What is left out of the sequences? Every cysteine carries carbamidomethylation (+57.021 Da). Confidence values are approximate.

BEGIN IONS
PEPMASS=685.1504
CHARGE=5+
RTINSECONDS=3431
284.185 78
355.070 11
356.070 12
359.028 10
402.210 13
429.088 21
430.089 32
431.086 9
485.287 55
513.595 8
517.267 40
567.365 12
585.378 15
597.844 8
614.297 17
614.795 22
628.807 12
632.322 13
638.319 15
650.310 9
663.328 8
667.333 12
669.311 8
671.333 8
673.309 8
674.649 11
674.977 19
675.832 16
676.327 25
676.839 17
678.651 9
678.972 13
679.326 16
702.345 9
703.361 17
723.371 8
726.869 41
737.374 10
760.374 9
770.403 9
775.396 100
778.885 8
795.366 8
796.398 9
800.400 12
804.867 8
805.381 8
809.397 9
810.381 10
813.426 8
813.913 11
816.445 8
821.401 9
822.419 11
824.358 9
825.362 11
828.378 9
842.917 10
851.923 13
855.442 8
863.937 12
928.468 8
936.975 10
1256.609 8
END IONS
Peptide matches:
1. GLPTQQKPDLHETPTTQPPVSESHLAELQDK (confidence 0.90)
PTMs: none; Calculated monoisotopic mass: 3420.7161 Da; Error: -0.1 ppm; Cleavages seen: 8 of 30; Species: Mus musculus
Annotated peaks: 517.267 = y14+++, 628.807 = y11++, 632.322 = y5, 703.361 = y6, 723.371 = b13++, 726.869 = y13++, 775.396 = y14++, 813.913 = b15-NH3++, 816.445 = y7, 822.419 = b15++, 863.937 = b16-H2O++, 928.468 = b17-NH3++, 936.975 = b17++, 1256.609 = y11

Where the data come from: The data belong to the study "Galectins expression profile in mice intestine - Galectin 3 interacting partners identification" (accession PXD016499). The sample was taken from Mus musculus. The sample: strain: C57BL/6; material: jejunum enterocytes. The protease used was trypsin. Fragmentation was done with HCD.